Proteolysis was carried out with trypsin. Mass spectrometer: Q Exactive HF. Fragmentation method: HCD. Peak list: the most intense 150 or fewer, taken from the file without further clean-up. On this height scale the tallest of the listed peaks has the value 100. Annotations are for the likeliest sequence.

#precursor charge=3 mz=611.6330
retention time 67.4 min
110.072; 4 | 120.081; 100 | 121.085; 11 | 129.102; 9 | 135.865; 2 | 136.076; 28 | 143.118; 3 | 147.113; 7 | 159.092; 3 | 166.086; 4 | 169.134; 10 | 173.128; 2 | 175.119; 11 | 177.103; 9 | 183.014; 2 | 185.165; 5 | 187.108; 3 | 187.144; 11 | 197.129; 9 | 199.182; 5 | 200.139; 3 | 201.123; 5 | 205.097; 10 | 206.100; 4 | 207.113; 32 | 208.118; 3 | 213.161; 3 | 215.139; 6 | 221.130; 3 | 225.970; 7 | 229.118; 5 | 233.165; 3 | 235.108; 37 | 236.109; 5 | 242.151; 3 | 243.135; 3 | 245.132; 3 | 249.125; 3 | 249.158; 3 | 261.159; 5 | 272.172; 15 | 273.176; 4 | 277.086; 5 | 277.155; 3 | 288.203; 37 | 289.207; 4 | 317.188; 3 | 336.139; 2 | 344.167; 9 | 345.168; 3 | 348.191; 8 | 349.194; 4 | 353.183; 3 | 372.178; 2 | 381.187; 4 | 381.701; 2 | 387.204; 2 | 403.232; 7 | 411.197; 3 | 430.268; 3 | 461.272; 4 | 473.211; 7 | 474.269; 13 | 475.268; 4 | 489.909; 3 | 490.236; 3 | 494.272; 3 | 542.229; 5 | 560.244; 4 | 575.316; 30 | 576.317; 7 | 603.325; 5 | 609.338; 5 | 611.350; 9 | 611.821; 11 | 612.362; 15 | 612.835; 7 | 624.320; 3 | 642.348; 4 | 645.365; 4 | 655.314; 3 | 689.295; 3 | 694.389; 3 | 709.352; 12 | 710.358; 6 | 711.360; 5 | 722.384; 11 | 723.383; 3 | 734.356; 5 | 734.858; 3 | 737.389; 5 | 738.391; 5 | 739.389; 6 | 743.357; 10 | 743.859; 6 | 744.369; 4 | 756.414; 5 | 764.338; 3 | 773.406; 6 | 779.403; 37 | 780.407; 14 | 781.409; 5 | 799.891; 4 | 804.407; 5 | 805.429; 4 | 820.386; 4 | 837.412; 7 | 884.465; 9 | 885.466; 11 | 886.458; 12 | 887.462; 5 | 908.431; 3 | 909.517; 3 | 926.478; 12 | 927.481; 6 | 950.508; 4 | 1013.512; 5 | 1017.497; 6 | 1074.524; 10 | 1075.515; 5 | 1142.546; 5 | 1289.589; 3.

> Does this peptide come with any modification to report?
Yes, the peptide carries oxidation on M6.

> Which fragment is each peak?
[(120.081, "Imm-F"), (121.085, "Imm-F+i"), (136.076, "Imm-Y"), (169.134, "PV-CO internal"), (175.119, "y1"), (177.103, "FG-CO internal"), (197.129, "PV internal"), (201.123, "DL-CO internal"), (205.097, "FG internal"), (206.100, "FG internal+i"), (207.113, "a2"), (208.118, "a2+i"), (221.130, "FT-CO internal"), (229.118, "DL internal"), (235.108, "b2"), (236.109, "b2+i"), (249.125, "FT internal"), (249.158, "YL-CO internal"), (277.086, "M(ox)E internal"), (277.155, "YL internal"), (288.203, "y2"), (289.207, "y2+i"), (344.167, "PVM(ox) internal"), (345.168, "PVM(ox) internal+i"), (348.191, "b3"), (349.194, "b3+i"), (353.183, "y6-NH3^2"), (381.701, "y7-NH3^2"), (403.232, "y3"), (474.269, "y4"), (475.268, "y4+i"), (575.316, "y5"), (576.317, "y5+i"), (711.360, "y13-CH4SO^2"), (722.384, "y6"), (723.383, "y6+i"), (734.356, "y13-H2O^2"), (734.858, "y13-H2O^2+i"), (743.357, "y13^2"), (743.859, "y13^2+i"), (779.403, "y7"), (780.407, "y7+i"), (781.409, "y7+2i"), (799.891, "y14^2"), (820.386, "b7"), (926.478, "y8"), (927.481, "y8+i"), (1013.512, "y9"), (1142.546, "y10"), (1289.589, "y11")]

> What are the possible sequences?
1) AYLPVM(ox)ESFGFTADLR (confidence 99%)

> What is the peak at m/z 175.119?
Peak at m/z 175.119, assigned y1: the last residue (R), charge 1+.